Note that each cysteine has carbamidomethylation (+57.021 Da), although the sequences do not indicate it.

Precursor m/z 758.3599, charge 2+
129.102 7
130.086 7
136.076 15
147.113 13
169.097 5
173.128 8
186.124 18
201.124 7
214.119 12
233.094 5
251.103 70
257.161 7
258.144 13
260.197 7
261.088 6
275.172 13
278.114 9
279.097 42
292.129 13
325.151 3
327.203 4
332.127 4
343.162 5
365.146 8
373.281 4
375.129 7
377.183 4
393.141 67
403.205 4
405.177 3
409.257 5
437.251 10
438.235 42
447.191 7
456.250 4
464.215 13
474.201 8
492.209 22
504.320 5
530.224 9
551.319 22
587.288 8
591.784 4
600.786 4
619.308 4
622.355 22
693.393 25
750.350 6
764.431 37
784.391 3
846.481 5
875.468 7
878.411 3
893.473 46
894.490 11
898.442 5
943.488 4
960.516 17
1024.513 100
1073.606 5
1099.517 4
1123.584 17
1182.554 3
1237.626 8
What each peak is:
y9 1024.513
a2 251.103
b3 393.141
y8 893.473
y3 438.235
b2 279.097
y7 764.431
y6 693.393
y5 622.355
b4 492.209
y4 551.319
NV-CO internal 186.124
y10 1123.584
imm Y 136.076
y2 275.172
y1 147.113
y2-NH3 258.144
a4 464.215
YQ internal 292.129
NV internal 214.119
YN internal 278.114
b4-H2O 474.201
a3 365.146
y11 1237.626
y1-H2O 129.102
y8-H2O 875.468
b3-H2O 375.129
y1-NH3 130.086
y2-H2O 257.161
b2-H2O 261.088
EAAA internal 343.162
MEA internal 332.127
YNV internal 377.183
AAAL internal 327.203
Sequence: DYNVMEAAALYQK
Confidence in the match: 0.99
Also possible: -
PTMs: none
Chemical formula: C67H102N16O22S
Monoisotopic mass: 1514.7075 Da
Share of listed intensity explained: 80%
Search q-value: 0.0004
Observed mass: 1514.705 Da
Residues the ladder does not order: D1-Y2

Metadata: Peptides were produced with trypsin as the protease. Acquisition details: instrument Q Exactive, fragmentation HCD.